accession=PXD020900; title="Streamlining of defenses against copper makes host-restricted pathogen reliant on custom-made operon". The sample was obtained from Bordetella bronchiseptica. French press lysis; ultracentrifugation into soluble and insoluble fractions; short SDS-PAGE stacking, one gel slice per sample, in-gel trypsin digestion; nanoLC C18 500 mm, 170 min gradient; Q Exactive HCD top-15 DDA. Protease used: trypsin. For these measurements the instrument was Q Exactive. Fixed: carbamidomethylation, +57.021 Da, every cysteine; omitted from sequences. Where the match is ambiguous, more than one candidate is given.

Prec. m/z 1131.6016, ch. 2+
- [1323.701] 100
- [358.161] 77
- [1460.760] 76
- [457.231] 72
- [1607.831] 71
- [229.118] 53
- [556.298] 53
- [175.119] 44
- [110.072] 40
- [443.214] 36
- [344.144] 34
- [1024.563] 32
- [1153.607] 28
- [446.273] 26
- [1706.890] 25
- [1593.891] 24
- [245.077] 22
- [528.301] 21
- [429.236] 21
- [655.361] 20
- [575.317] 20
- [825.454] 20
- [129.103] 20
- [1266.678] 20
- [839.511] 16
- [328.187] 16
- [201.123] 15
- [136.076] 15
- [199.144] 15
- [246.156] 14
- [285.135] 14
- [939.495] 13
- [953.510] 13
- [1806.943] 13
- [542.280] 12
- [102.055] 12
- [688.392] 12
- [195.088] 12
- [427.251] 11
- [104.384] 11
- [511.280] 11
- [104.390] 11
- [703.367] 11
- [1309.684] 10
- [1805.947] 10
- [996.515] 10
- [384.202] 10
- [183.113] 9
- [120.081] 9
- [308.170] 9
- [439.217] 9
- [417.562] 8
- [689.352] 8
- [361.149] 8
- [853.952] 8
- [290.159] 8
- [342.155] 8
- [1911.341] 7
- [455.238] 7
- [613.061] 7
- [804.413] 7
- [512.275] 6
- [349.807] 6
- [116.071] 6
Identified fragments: 175.119 is y1 +R, 246.156 is y2 +A, 446.273 is y4 +SI, 575.317 is y5 +E, 688.392 is y6 +I, 825.454 is y7 +H, 953.510 is y8 +Q, 1024.563 is y9 +A, 1153.607 is y10 +E, 1266.678 is y11 +L, 1323.701 is y12 +G, 1460.760 is y13 +H, 1607.831 is y14 +F, 804.413 is y14^2, 1706.890 is y15 +V, 853.952 is y15^2, 1805.947 is y16 +V, 229.118 is b2 +ID, 358.161 is b3 +E, 457.231 is b4 +V, 556.298 is b5 +V, 655.361 is b6 +V, 939.495 is b8 +FH, 996.515 is b9 +G, 1309.684 is b12 +LEA, 439.217 is b4-H2O, 201.123 is a2, 429.236 is a4, 528.301 is a5, 195.088 is internal-HG, 199.144 is internal-VV, 245.077 is internal-DE, 285.135 is internal-FH, 308.170 is internal-HGL, 328.187 is internal-EVV, 342.155 is internal-FHG, 344.144 is internal-DEV, 384.202 is internal-VFH, 443.214 is internal-DEVV, 455.238 is internal-FHGL, 102.055 is Imm-E, 110.072 is Imm-H, 120.081 is Imm-F, 1806.943 is y16 13C
Best candidate: IDEVVVFHGLEAQHIESIAR
Conf.: very strong
Chemical formula: C101H160N28O31; Cleavages seen: 17 of 19; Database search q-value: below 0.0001; Species: Bordetella bronchiseptica; Residues the ladder does not order: I1-D2, S17-I18